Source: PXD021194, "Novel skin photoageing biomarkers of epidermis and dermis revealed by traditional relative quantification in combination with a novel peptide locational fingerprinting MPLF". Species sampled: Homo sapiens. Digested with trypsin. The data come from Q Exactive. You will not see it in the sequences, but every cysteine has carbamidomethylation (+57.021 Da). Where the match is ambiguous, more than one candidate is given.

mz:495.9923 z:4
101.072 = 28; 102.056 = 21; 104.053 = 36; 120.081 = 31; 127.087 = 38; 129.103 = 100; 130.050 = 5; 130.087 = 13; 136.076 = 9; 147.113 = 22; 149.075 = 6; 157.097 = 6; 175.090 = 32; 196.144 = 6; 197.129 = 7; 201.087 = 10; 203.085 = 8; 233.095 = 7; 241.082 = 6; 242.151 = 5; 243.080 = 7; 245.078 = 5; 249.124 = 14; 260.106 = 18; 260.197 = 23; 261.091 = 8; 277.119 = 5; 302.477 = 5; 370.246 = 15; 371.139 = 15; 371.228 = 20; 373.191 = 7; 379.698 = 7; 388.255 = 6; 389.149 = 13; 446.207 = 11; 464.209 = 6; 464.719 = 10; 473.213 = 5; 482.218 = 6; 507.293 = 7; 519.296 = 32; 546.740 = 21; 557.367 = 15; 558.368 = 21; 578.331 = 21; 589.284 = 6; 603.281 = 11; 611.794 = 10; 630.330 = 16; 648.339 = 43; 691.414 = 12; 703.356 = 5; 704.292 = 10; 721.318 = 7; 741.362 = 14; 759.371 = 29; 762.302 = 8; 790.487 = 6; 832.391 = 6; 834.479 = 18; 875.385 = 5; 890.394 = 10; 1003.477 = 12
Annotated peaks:
| m/z | ion |
|---|---|
| 147.113 | y1 +K |
| 260.197 | y2 +L |
| 388.255 | y3 +Q |
| 519.296 | y4 +M |
| 648.339 | y5 +E |
| 203.085 | b2 +AM |
| 446.207 | b4 +KD |
| 704.292 | b6 +EE |
| 832.391 | b7 +K |
| 482.218 | b8++ +M |
| 546.740 | b9++ +E |
| 603.281 | b10++ +L |
| 129.103 | y1-H2O |
| 130.087 | y1-NH3 |
| 370.246 | y3-H2O |
| 371.228 | y3-NH3 |
| 630.330 | y5-H2O |
| 759.371 | y6-NH3 |
| 379.698 | y6-H2O++ |
| 473.213 | b8-H2O++ |
| 175.090 | a2 |
| 371.139 | int. QEM-H2O |
| 373.191 | int. MQL |
| 389.149 | int. QEM |
| 101.072 | imm. Q |
| 102.056 | imm. E |
| 104.053 | imm. M |
Sequence: AMKDEEKMELQEMQLK (0.50); alternatively AMKDEEKMEIQEMQLK (0.50)
The I/L forms fit the peaks equally well.
Precursor neutral mass: 1979.940 Da